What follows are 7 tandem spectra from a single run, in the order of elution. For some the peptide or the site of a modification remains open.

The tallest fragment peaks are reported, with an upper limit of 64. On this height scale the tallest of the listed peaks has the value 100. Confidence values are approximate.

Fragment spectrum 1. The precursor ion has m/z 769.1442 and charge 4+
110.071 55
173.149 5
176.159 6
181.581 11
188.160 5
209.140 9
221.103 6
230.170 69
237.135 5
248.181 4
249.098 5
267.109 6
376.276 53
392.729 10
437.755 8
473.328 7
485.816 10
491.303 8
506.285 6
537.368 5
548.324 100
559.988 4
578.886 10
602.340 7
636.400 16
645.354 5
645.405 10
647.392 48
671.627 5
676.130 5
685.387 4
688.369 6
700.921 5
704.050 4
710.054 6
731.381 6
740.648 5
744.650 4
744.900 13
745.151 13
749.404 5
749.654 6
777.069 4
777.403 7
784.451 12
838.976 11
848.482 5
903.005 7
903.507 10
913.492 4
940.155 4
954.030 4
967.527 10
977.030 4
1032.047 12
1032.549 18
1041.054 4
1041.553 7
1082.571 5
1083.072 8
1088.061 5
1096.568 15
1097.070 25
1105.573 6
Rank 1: (tmt)-K(tmt)K(tmt)ET(ph)DEFEQEEEHVGDK(tmt)
Posterior probability: 0.99
Modified residues: a TMT 6/10/11-plex tag on the N-terminus, a TMT 6/10/11-plex tag on K1, a TMT 6/10/11-plex tag on K2, phosphorylation on T4 and a TMT 6/10/11-plex tag on K17; Matched intensity: 73%; Precursor neutral mass: 3072.548 Da; Order not fixed by the main ion series: K1-E3, T4-D5, E6-E11
Fragment matches:
110.071 55 Imm-H
173.149 5 unknown
176.159 6 unknown
181.581 11 unknown
188.160 5 unknown
209.140 9 int HV-CO
221.103 6 unknown
230.170 69 whole tag
237.135 5 int HV
248.181 4 unknown
249.098 5 int EH-H2O
267.109 6 int EH
376.276 53 y1
392.729 10 y5²⁺
437.755 8 unknown
473.328 7 unknown
485.816 10 unknown
491.303 8 y2
506.285 6 unknown
537.368 5 b3²⁺
548.324 100 y3
559.988 4 unknown
578.886 10 b4-H3PO4²⁺
602.340 7 unknown
636.400 16 b5-H3PO4²⁺
645.354 5 unknown
645.405 10 unknown
647.392 48 y4
671.627 5 unknown
676.130 5 unknown
685.387 4 b5²⁺
688.369 6 unknown
700.921 5 b6-H3PO4²⁺
704.050 4 unknown
710.054 6 unknown
731.381 6 unknown
740.648 5 unknown
744.650 4 prec-H3PO4⁴⁺
744.900 13 prec-H3PO4⁴⁺ iso1
745.151 13 prec-H3PO4⁴⁺ iso2
749.404 5 unknown
749.654 6 unknown
777.069 4 unknown
777.403 7 unknown
784.451 12 y5
838.976 11 b8-H3PO4²⁺
848.482 5 unknown
903.005 7 b9-H3PO4²⁺
903.507 10 b9-H3PO4²⁺ iso1
913.492 4 y6
940.155 4 unknown
954.030 4 unknown
967.527 10 b10-H3PO4²⁺
977.030 4 unknown
1032.047 12 b11-H3PO4²⁺
1032.549 18 b11-H3PO4²⁺ iso1
1041.054 4 unknown
1041.553 7 unknown
1082.571 5 unknown
1083.072 8 unknown
1088.061 5 unknown
1096.568 15 b12-H3PO4²⁺
1097.070 25 b12-H3PO4²⁺ iso1
1105.573 6 unknown

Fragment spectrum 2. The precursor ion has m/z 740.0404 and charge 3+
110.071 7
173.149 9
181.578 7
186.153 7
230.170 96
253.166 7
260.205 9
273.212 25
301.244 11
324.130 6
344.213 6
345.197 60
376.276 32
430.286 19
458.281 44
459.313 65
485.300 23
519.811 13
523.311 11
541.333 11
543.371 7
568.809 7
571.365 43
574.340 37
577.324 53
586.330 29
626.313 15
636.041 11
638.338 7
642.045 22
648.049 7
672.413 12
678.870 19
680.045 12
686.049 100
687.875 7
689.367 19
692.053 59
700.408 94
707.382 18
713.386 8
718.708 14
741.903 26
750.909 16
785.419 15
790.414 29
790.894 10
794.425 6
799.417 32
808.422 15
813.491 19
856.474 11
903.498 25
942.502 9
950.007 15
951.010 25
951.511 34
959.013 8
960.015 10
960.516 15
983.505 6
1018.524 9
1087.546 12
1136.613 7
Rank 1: (tmt)-DIIEIRS(ph)DLTDDM(ox)K(tmt)
Posterior probability: 0.99
Modified residues: a TMT 6/10/11-plex tag on the N-terminus, phosphorylation on S7, oxidation on M13 and a TMT 6/10/11-plex tag on K14; Matched intensity: 58%; Precursor neutral mass: 2217.099 Da; Order not fixed by the main ion series: S7-D8, L9-D11
Fragment matches:
110.071 7 unknown
173.149 9 unknown
181.578 7 unknown
186.153 7 unknown
230.170 96 whole tag
253.166 7 unknown
260.205 9 unknown
273.212 25 unknown
301.244 11 unknown
324.130 6 unknown
344.213 6 unknown
345.197 60 b1
376.276 32 y1
430.286 19 a2
458.281 44 b2
459.313 65 y2-CH4SO
485.300 23 b6²⁺
519.811 13 b7-H3PO4²⁺
523.311 11 y2
541.333 11 unknown
543.371 7 a3
568.809 7 unknown
571.365 43 b3
574.340 37 y3-CH4SO
577.324 53 b8-H3PO4²⁺
586.330 29 unknown
626.313 15 b8²⁺
636.041 11 unknown
638.338 7 y3
642.045 22 unknown
648.049 7 unknown
672.413 12 a4
678.870 19 unknown
680.045 12 unknown
686.049 100 unknown
687.875 7 unknown
689.367 19 y4-CH4SO
692.053 59 unknown
700.408 94 b4
707.382 18 prec-H3PO4³⁺
713.386 8 unknown
718.708 14 prec-CH4SO³⁺
741.903 26 b11-H3PO4²⁺
750.909 16 unknown
785.419 15 unknown
790.414 29 y5-CH4SO
790.894 10 b11²⁺
794.425 6 unknown
799.417 32 b12-H3PO4²⁺
808.422 15 unknown
813.491 19 b5
856.474 11 unknown
903.498 25 y6-CH4SO
942.502 9 unknown
950.007 15 unknown
951.010 25 unknown
951.511 34 unknown
959.013 8 unknown
960.015 10 unknown
960.516 15 unknown
983.505 6 unknown
1018.524 9 y7-CH4SO
1087.546 12 unknown
1136.613 7 unknown

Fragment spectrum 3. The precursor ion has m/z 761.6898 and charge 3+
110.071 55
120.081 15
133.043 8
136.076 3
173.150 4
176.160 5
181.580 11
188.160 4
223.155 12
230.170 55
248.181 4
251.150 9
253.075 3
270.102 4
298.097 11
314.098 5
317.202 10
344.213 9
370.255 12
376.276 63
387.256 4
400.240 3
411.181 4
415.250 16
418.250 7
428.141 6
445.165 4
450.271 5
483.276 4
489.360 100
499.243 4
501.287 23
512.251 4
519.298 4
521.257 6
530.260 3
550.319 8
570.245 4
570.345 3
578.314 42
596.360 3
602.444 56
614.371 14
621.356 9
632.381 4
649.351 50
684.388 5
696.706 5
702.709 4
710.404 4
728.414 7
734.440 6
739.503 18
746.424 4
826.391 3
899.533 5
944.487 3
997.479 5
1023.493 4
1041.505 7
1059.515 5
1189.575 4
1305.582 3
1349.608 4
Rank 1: (tmt)-STT(ph)LNT(ph)DDFC(cam)HIIK(tmt)
Posterior probability: 0.95
Modified residues: a TMT 6/10/11-plex tag on the N-terminus, phosphorylation on T3, phosphorylation on T6, carbamidomethylation on C10 and a TMT 6/10/11-plex tag on K14; Matched intensity: 64%; Precursor neutral mass: 2282.048 Da; Order not fixed by the main ion series: T3-N5, T6-F9
Fragment matches:
110.071 55 Imm-H
120.081 15 Imm-F
133.043 8 Imm-C(cam)
136.076 3 unknown
173.150 4 unknown
176.160 5 unknown
181.580 11 unknown
188.160 4 unknown
223.155 12 int HI-CO
230.170 55 whole tag
248.181 4 unknown
251.150 9 int HI
253.075 3 unknown
270.102 4 int C(cam)H-CO
298.097 11 int C(cam)H
314.098 5 unknown
317.202 10 b1
344.213 9 unknown
370.255 12 y4²⁺
376.276 63 y1
387.256 4 unknown
400.240 3 b2-H2O
411.181 4 int C(cam)HI
415.250 16 unknown
418.250 7 b2
428.141 6 unknown
445.165 4 int FC(cam)H
450.271 5 y5²⁺
483.276 4 unknown
489.360 100 y2
499.243 4 unknown
501.287 23 b3-H3PO4
512.251 4 unknown
519.298 4 unknown
521.257 6 unknown
530.260 3 unknown
550.319 8 unknown
570.245 4 unknown
570.345 3 unknown
578.314 42 unknown
596.360 3 unknown
602.444 56 y3
614.371 14 b4-H3PO4
621.356 9 unknown
632.381 4 unknown
649.351 50 unknown
684.388 5 unknown
696.706 5 unknown
702.709 4 unknown
710.404 4 unknown
728.414 7 b5-H3PO4
734.440 6 unknown
739.503 18 y4
746.424 4 unknown
826.391 3 b5
899.533 5 y5
944.487 3 unknown
997.479 5 unknown
1023.493 4 unknown
1041.505 7 unknown
1059.515 5 unknown
1189.575 4 unknown
1305.582 3 unknown
1349.608 4 unknown

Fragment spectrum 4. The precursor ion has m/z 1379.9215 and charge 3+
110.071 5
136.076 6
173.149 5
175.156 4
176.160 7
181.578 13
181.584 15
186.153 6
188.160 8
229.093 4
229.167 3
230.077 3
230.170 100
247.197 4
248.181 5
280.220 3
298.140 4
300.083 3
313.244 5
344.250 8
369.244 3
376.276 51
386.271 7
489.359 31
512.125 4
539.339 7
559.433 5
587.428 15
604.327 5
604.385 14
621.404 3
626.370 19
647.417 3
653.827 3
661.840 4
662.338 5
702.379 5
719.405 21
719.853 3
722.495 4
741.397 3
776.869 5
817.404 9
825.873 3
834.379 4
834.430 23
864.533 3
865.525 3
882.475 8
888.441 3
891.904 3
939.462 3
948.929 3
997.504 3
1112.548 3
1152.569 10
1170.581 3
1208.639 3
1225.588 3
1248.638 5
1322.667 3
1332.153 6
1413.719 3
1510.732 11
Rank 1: (tmt)-K(tmt)YNNNDDDDNNNIS(ph)DDS(ph)DLLNNDYDDIK(tmt)
Posterior probability: 0.90
Modified residues: a TMT 6/10/11-plex tag on the N-terminus, a TMT 6/10/11-plex tag on K1, phosphorylation on S14, phosphorylation on S17 and a TMT 6/10/11-plex tag on K28; Matched intensity: 49%; Precursor neutral mass: 4136.743 Da; Order not fixed by the main ion series: Y2-N3, N4-D6, N10-L20, Y24-D25
Fragment matches:
110.071 5 unknown
136.076 6 Imm-Y
173.149 5 unknown
175.156 4 unknown
176.160 7 unknown
181.578 13 unknown
181.584 15 unknown
186.153 6 unknown
188.160 8 unknown
229.093 4 unknown
229.167 3 unknown
230.077 3 unknown
230.170 100 whole tag
247.197 4 unknown
248.181 5 unknown
280.220 3 unknown
298.140 4 unknown
300.083 3 unknown
313.244 5 unknown
344.250 8 unknown
369.244 3 unknown
376.276 51 y1
386.271 7 unknown
489.359 31 y2
512.125 4 unknown
539.339 7 unknown
559.433 5 a1
587.428 15 b1
604.327 5 b6²⁺
604.385 14 y3
621.404 3 unknown
626.370 19 unknown
647.417 3 unknown
653.827 3 unknown
661.840 4 b7²⁺
662.338 5 b7²⁺ iso1
702.379 5 unknown
719.405 21 unknown
719.853 3 unknown
722.495 4 a2
741.397 3 unknown
776.869 5 b9²⁺
817.404 9 unknown
825.873 3 unknown
834.379 4 unknown
834.430 23 unknown
864.533 3 b3
865.525 3 unknown
882.475 8 y5
888.441 3 unknown
891.904 3 unknown
939.462 3 unknown
948.929 3 unknown
997.504 3 y6
1112.548 3 unknown
1152.569 10 unknown
1170.581 3 unknown
1208.639 3 unknown
1225.588 3 y8
1248.638 5 unknown
1322.667 3 b7
1332.153 6 unknown
1413.719 3 unknown
1510.732 11 unknown

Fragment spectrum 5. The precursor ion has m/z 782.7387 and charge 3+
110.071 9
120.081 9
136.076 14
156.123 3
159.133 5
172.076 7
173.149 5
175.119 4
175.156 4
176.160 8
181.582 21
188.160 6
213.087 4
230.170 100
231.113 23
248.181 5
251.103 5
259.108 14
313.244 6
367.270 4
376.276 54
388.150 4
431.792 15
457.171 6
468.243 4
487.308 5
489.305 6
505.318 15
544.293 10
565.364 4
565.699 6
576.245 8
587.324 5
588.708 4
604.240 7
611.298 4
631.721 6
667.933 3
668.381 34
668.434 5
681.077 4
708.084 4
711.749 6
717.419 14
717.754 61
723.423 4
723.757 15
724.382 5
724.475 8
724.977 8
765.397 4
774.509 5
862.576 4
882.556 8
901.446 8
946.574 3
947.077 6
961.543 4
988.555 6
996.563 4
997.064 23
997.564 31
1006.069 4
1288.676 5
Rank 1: (ac)-S(ph)FES(ph)FVLK(tmt)DEK(tmt)K(tmt)
Posterior probability: 0.99
Modified residues: acetylation on the N-terminus, phosphorylation on S1, phosphorylation on S4, a TMT 6/10/11-plex tag on K8, a TMT 6/10/11-plex tag on K11 and a TMT 6/10/11-plex tag on K12; Matched intensity: 35%; Precursor neutral mass: 2345.194 Da; Order not fixed by the main ion series: S1-V6
Fragment matches:
110.071 9 unknown
120.081 9 Imm-F
136.076 14 unknown
156.123 3 unknown
159.133 5 unknown
172.076 7 unknown
173.149 5 unknown
175.119 4 unknown
175.156 4 unknown
176.160 8 unknown
181.582 21 unknown
188.160 6 unknown
213.087 4 unknown
230.170 100 whole tag
231.113 23 unknown
248.181 5 unknown
251.103 5 unknown
259.108 14 b2-H3PO4
313.244 6 unknown
367.270 4 y2²⁺
376.276 54 y1
388.150 4 b3-H3PO4
431.792 15 y3²⁺
457.171 6 unknown
468.243 4 unknown
487.308 5 unknown
489.305 6 y4²⁺
505.318 15 unknown
544.293 10 unknown
565.364 4 unknown
565.699 6 unknown
576.245 8 unknown
587.324 5 unknown
588.708 4 unknown
604.240 7 unknown
611.298 4 unknown
631.721 6 unknown
667.933 3 y5²⁺
668.381 34 unknown
668.434 5 y5²⁺ iso1
681.077 4 unknown
708.084 4 unknown
711.749 6 unknown
717.419 14 unknown
717.754 61 unknown
723.423 4 unknown
723.757 15 unknown
724.382 5 unknown
724.475 8 y6²⁺
724.977 8 y6²⁺ iso1
765.397 4 unknown
774.509 5 unknown
862.576 4 y3
882.556 8 unknown
901.446 8 unknown
946.574 3 y10-H3PO4²⁺
947.077 6 y10-H3PO4²⁺ iso1
961.543 4 unknown
988.555 6 unknown
996.563 4 unknown
997.064 23 unknown
997.564 31 unknown
1006.069 4 unknown
1288.676 5 unknown

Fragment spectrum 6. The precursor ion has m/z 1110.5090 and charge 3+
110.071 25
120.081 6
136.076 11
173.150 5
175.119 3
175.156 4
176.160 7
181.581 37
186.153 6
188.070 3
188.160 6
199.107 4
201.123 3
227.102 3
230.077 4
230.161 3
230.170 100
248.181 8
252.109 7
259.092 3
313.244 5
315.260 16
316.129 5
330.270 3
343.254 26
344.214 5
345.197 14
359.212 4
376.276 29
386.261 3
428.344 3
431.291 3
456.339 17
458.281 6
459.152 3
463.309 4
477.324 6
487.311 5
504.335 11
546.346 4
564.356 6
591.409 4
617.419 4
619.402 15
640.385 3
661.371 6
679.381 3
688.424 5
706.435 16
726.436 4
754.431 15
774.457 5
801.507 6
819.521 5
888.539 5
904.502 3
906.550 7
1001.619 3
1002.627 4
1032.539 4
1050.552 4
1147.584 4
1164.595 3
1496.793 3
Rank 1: (tmt)-LLYSISLES(ph)Y(ph)DEPEHNEELDSK(tmt)T
Posterior probability: 0.65
Close rivals: (tmt)-LLYSIS(ph)LES(ph)YDEPEHNEELDSK(tmt)T, 0.20; (tmt)-LLYSIS(ph)LESY(ph)DEPEHNEELDSK(tmt)T, 0.10
The site of the modification is ambiguous.
Precursor neutral mass: 3328.505 Da
Fragment matches under the best match:
110.071 25 Imm-H
120.081 6 unknown
136.076 11 Imm-Y
173.150 5 unknown
175.119 3 unknown
175.156 4 unknown
176.160 7 unknown
181.581 37 unknown
186.153 6 unknown
188.070 3 unknown
188.160 6 unknown
199.107 4 unknown
201.123 3 unknown
227.102 3 unknown
230.077 4 unknown
230.161 3 y2-H2O²⁺
230.170 100 whole tag
248.181 8 unknown
252.109 7 unknown
259.092 3 unknown
313.244 5 unknown
315.260 16 a1
316.129 5 unknown
330.270 3 unknown
343.254 26 b1
344.214 5 unknown
345.197 14 unknown
359.212 4 unknown
376.276 29 unknown
386.261 3 unknown
428.344 3 a2
431.291 3 unknown
456.339 17 b2
458.281 6 unknown
459.152 3 unknown
463.309 4 unknown
477.324 6 y2
487.311 5 unknown
504.335 11 unknown
546.346 4 y3-H2O
564.356 6 y3
591.409 4 a3
617.419 4 unknown
619.402 15 b3
640.385 3 unknown
661.371 6 y4-H2O
679.381 3 y4
688.424 5 b4-H2O
706.435 16 b4
726.436 4 unknown
754.431 15 unknown
774.457 5 y5-H2O
801.507 6 b5-H2O
819.521 5 b5
888.539 5 b6-H2O
904.502 3 unknown
906.550 7 b6
1001.619 3 b7-H2O
1002.627 4 unknown
1032.539 4 y7-H2O
1050.552 4 y7
1147.584 4 unknown
1164.595 3 y8
1496.793 3 unknown

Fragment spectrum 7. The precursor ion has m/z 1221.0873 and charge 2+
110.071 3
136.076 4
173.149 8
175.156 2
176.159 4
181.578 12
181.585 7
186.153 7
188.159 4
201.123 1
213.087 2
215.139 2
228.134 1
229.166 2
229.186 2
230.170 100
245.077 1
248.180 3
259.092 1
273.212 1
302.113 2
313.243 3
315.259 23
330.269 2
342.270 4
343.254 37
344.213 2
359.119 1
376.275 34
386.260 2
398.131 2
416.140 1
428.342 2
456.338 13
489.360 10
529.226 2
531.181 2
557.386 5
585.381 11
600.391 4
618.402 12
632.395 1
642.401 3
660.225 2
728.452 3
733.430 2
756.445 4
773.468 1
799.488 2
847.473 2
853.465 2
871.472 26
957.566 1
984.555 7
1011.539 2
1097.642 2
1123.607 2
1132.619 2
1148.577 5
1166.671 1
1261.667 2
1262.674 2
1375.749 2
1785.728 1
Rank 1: (tmt)-ILEGNDLLS(ph)S(ph)YNDEIK(tmt)
Posterior probability: 0.60
Close rivals: (tmt)-ILEGNDLLS(ph)SY(ph)NDEIK(tmt), 0.30; (tmt)-ILEGNDLLSS(ph)Y(ph)NDEIK(tmt), 0.10
The site of the modification is ambiguous.
Precursor neutral mass: 2440.160 Da
Fragment matches under the best match:
110.071 3 unknown
136.076 4 Imm-Y
173.149 8 unknown
175.156 2 unknown
176.159 4 unknown
181.578 12 unknown
181.585 7 unknown
186.153 7 unknown
188.159 4 unknown
201.123 1 unknown
213.087 2 unknown
215.139 2 unknown
228.134 1 unknown
229.166 2 unknown
229.186 2 unknown
230.170 100 whole tag
245.077 1 int DE
248.180 3 unknown
259.092 1 unknown
273.212 1 unknown
302.113 2 unknown
313.243 3 unknown
315.259 23 a1
330.269 2 unknown
342.270 4 unknown
343.254 37 b1
344.213 2 unknown
359.119 1 int NDE
376.275 34 y1
386.260 2 unknown
398.131 2 unknown
416.140 1 int EGND
428.342 2 a2
456.338 13 b2
489.360 10 y2
529.226 2 unknown
531.181 2 unknown
557.386 5 a3
585.381 11 b3
600.391 4 y3-H2O
618.402 12 y3
632.395 1 unknown
642.401 3 b4
660.225 2 unknown
728.452 3 a5
733.430 2 y4
756.445 4 b5
773.468 1 unknown
799.488 2 unknown
847.473 2 y5
853.465 2 b6-H2O
871.472 26 b6
957.566 1 unknown
984.555 7 b7
1011.539 2 unknown
1097.642 2 b8
1123.607 2 unknown
1132.619 2 unknown
1148.577 5 unknown
1166.671 1 b9-H3PO4
1261.667 2 unknown
1262.674 2 unknown
1375.749 2 unknown
1785.728 1 unknown

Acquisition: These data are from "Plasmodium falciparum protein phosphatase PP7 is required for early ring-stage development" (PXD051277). The sample comes from Plasmodium falciparum 3D7. Experimental condition: strain: 3D7 DiCre PP7-HA:loxP; material: schizonts (saponin-lysed parasite pellet); medium: RPMI 1640 with Albumax II in human erythrocytes; extract: SMOAC phosphopeptide enrichment, basic reversed-phase fractionation; tmt channels: vehicle (DMSO) vs rapamycin-induced PP7 disruption, 5 each; fraction: fraction 4. Digest: trypsin. The measurements used Orbitrap Eclipse as the mass spectrometer and HCD for fragmentation.